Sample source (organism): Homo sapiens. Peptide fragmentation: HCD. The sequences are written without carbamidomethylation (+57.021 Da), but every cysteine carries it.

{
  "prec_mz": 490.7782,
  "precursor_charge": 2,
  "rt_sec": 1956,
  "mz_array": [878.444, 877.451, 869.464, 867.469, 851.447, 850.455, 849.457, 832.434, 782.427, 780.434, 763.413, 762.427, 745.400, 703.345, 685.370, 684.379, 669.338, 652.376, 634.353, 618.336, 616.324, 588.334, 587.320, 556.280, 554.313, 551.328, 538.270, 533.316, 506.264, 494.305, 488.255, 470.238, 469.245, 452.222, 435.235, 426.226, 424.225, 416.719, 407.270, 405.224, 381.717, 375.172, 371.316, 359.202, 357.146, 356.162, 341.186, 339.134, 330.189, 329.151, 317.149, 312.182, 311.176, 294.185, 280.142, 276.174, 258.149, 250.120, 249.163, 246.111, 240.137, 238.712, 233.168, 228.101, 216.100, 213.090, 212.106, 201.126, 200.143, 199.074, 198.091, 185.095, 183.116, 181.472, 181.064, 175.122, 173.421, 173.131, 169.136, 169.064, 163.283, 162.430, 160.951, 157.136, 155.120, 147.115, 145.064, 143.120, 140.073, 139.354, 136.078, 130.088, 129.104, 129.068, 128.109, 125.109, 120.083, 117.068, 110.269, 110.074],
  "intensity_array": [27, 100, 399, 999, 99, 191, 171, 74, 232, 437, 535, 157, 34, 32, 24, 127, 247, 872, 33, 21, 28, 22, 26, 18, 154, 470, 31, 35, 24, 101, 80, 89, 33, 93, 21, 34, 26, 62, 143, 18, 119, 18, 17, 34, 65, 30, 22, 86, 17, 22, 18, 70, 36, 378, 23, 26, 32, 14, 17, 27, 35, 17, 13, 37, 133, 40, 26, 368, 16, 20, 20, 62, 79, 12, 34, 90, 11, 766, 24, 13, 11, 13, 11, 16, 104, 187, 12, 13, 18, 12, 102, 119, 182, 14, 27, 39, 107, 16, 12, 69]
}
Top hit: LSQTGSLFK (99%)
Molecular formula: C44H73N11O14; Matched intensity: 65%; Bonds covered: 8 of 8; Protein match: Small ribosomal subunit protein mS29 (DAP3, P51398); Measured neutral mass: 979.542 Da; Order not shown by the fragments: none
Matched peaks: y8+ 867.469 | y6+ 652.376 | a2+ 173.131 | y7-NH3+ 763.413 | y5+ 551.328 | y7+ 780.434 | y2+ 294.185 | b2+ 201.126 | y1+ 147.115 | y1-H2O+ 129.104 | y8-H2O+ 849.457 | y7-H2O+ 762.427 | y3+ 407.270 | int(SQ) 216.100 | y1-NH3+ 130.088 | y7-H2O++ 381.717 | imm(F) 120.083 | y4+ 494.305 | b2-H2O+ 183.116 | int(TGS-H2O) 228.101 | b3-H2O+ 311.176 | int(GSL-H2O) 240.137 | y5-H2O+ 533.316 | b5-H2O+ 469.245 | int(GSL) 258.149 | int(TGS) 246.111 | y2-H2O+ 276.174 | int(SQ-H2O) 198.091 | b6-H2O+ 556.280 | int(SQT) 317.149 | int(GS-CO) 117.068 | int(GS) 145.064